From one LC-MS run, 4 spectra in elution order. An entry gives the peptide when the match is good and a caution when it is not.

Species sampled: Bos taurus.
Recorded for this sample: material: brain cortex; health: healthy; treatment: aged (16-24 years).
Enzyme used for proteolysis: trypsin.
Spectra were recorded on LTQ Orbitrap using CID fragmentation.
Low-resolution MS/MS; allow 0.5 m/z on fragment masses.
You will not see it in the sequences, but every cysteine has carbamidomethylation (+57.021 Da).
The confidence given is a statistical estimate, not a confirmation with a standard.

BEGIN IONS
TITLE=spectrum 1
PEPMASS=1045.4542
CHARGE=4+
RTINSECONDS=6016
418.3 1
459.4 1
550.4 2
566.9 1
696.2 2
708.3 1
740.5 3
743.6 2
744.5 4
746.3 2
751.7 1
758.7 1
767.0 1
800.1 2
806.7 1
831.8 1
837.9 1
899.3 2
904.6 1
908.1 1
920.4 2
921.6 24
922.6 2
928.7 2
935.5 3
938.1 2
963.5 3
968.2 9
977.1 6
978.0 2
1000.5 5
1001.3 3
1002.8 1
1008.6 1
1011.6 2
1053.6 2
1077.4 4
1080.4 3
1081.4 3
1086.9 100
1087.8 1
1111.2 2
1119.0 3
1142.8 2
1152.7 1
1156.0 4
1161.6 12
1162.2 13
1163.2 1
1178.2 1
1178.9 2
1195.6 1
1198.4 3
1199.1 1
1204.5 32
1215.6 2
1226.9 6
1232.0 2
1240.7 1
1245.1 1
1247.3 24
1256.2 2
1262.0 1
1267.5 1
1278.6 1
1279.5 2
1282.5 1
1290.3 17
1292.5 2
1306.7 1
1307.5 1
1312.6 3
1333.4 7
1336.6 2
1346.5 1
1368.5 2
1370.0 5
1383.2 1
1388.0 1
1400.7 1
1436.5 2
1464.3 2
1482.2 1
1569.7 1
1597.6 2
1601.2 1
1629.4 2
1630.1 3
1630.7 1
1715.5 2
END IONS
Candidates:
- LMDVLYASDEHEGHPEEPEAEEQVHEQQPQQQEEY via the M+1 peak, fairly confident, 85%
Modified residues: none
From protein: Microtubule-associated protein RP/EB family member 2 (MAPRE2, Q3SZP2)
Protein's organism: Bos taurus
Measured neutral mass: 4177.788 Da (M+1 peak)
Residues the ladder does not order: L1-H14, P15-E17, P18-E19, A20-Q28, P29-Q30, E34-Y35
Ion assignments:
921.6,y7+
922.6,y7+ 13C
968.2,b17-H2O++
977.1,b17++
1000.5,y16++
1086.9,b28+++
1161.6,b30+++
1204.5,b31+++
1247.3,b32+++
1290.3,b33+++
1597.6,b14+

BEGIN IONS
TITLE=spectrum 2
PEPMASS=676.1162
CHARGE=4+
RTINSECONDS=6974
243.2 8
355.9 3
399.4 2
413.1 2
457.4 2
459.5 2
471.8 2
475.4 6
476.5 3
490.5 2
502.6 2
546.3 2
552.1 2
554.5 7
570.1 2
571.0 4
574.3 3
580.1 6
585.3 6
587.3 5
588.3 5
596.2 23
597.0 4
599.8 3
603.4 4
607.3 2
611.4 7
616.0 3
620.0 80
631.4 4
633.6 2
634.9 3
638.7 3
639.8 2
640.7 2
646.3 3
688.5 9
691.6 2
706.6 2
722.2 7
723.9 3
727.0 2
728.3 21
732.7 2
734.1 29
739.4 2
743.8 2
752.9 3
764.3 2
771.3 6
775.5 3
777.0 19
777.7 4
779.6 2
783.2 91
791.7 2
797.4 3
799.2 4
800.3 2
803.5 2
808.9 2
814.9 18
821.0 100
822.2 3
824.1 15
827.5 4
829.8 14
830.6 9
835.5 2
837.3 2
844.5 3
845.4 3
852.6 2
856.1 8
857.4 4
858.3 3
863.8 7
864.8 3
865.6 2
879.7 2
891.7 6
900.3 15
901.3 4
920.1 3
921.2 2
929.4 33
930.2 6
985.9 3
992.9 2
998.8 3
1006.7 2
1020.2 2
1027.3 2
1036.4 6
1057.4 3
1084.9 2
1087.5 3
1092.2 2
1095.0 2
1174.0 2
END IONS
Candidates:
- IEIFQTLPVREPSPPSIHGQPSSGK, fairly confident, 90%
Modified residues: none
Mass error: +4.5 ppm
Measured neutral mass: 2700.436 Da
Residues the ladder does not order: I1-E2, T6-L7, P8-R10, P12-S13, P14-I17, H18-K25
Ion assignments:
243.2,b2+
596.2,y12++
620.0,y18+++
631.4,b5+
688.5,y14++
734.1,y21+++
752.9,y15++
777.0,y22-H2O+++
783.2,y22+++
797.4,y8+
814.9,y23-H2O+++ or y23-NH3+++
845.4,b7+
929.4,y18++

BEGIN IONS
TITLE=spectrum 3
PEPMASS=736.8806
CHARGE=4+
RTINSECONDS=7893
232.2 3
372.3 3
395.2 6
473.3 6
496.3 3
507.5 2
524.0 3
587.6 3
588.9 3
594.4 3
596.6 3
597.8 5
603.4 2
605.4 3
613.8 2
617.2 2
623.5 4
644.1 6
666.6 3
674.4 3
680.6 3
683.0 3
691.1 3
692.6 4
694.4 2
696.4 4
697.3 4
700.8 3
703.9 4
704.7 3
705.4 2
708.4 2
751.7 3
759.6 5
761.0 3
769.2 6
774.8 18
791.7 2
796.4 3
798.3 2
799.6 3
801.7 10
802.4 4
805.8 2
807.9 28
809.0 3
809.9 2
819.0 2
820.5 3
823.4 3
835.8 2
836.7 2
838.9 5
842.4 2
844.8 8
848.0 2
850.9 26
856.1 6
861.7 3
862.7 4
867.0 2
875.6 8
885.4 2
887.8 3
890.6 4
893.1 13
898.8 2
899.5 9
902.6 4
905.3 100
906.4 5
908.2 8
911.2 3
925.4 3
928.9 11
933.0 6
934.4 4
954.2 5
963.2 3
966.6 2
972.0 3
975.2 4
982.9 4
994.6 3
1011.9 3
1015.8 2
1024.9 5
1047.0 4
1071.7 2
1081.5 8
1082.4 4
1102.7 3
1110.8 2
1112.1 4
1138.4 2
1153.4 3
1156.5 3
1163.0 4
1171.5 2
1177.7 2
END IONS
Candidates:
- CAYEVTQAN[Deamidated]GKWEVLIGSTHILTPQK, tentative, 50%
- CAYEVTQANGKWEVLIGSTHILTPQK via the M+1 peak, tentative, 45%
From protein: Syntaxin-binding protein 1 (STXBP1, P61763)
Protein's organism: Bos taurus
Measured neutral mass: 2943.493 Da
Ion assignments for the first candidate:
232.2,b2+
372.3,y3+
395.2,b3+
473.3,y4+
774.8,y21+++
807.9,y22+++
850.9,y23+++
899.5,y24-H2O+++
905.3,y24+++
928.9,y25+++
1081.5,y10+
1082.4,y10+ 13C

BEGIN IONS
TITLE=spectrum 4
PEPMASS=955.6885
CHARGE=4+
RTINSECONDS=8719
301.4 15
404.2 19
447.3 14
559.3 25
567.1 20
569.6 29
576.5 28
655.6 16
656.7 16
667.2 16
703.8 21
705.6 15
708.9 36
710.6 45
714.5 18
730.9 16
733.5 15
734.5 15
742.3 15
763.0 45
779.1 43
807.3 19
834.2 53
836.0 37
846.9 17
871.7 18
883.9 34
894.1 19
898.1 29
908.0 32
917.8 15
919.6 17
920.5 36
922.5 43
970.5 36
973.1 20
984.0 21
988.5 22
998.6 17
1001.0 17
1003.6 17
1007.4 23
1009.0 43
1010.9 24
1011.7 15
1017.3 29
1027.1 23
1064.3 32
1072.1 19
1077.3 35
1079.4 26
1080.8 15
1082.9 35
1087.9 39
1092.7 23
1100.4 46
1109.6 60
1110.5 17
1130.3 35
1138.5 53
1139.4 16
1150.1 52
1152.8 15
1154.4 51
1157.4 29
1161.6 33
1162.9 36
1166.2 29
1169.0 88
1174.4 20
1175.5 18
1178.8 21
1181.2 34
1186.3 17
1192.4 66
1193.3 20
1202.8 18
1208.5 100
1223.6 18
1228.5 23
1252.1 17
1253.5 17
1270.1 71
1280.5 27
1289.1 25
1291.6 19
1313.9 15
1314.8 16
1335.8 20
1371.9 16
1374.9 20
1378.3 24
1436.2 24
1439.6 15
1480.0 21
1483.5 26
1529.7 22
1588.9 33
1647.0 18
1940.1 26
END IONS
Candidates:
- SIQYTDAGEYVCTASN[Deamidated]TIGQDSQSMYLEVQYAPK via the M+1 peak, tentative, 50%
- SIQ[Deamidated]YTDAGEYVCTASNTIGQDSQSMYLEVQYAPK via the M+1 peak, doubtful, 20%
- SIQYTDAGEYVCTASNTIGQDSQSMYLEVQYAPK via the M+2 peak, doubtful, 20%
A deamidated peptide is hard to tell from a heavier isotope of the unmodified one.
From protein: Neural cell adhesion molecule 1 (NCAM1, P31836)
Protein's organism: Bos taurus
Measured neutral mass: 3818.725 Da (M+1 peak)
Ion assignments for the first candidate:
779.1,b7+
834.2,y7+
836.0,b8+
922.5,y16++
988.5,b18++
1017.3,b19++
1080.8,b20++
1130.3,y20++
1138.5,b21++
1166.2,y21++
1280.5,b24-H2O++
1439.6,y12-NH3+